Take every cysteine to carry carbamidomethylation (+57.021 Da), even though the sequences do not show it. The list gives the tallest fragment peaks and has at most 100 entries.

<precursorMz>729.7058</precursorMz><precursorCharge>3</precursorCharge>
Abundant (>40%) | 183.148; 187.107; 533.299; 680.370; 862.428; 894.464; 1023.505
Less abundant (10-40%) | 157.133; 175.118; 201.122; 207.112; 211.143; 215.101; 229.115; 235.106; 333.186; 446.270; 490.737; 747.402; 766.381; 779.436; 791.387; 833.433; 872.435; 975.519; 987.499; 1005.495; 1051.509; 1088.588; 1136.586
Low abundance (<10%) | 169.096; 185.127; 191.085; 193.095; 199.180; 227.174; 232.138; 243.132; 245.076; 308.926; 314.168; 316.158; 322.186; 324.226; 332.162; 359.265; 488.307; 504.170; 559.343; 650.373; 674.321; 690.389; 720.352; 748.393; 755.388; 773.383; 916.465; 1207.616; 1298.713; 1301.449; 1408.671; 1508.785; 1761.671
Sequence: DVEKTFLM(ox)AIEDVFSITGR (confident, 99%)
PTMs: oxidation on M8 | Elemental formula: C97H155N23O32S | Calculated mass: 2186.0929 Da | Intensity explained: 66% | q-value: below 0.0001 | Source protein: Elongation factor Tu, chloroplastic (tufA, A0T0K6)
Peak identities: 175.12 y1 | 232.14 y2 | 333.19 y3 | 446.27 y4 | 533.30 y5 | 680.37 y6 | 779.44 y7 | 894.46 y8 | 1023.51 y9 | 1136.59 y10 | 1207.62 y11 | 215.10 b2 | 720.35 b6 | 833.43 b7 | 490.74 b8²⁺ | 1051.51 b9 | 1408.67 b12 | 316.16 y3-NH3 | 1005.50 y9-H2O | 187.11 a2 | 157.13 internal AI-CO | 185.13 internal AI | 201.12 internal SI | 207.11 internal FS-CO | 229.12 internal VE | 235.11 internal FS | 243.13 internal IE | 245.08 internal ED | 314.17 internal AIE | 332.16 internal LM(ox)A

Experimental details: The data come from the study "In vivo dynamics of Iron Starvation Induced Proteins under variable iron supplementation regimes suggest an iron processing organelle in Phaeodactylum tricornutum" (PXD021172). Taxonomy: Phaeodactylum tricornutum. Experimental condition: material: cells. Digestion of the proteins employed trypsin. Measured on Q Exactive Plus.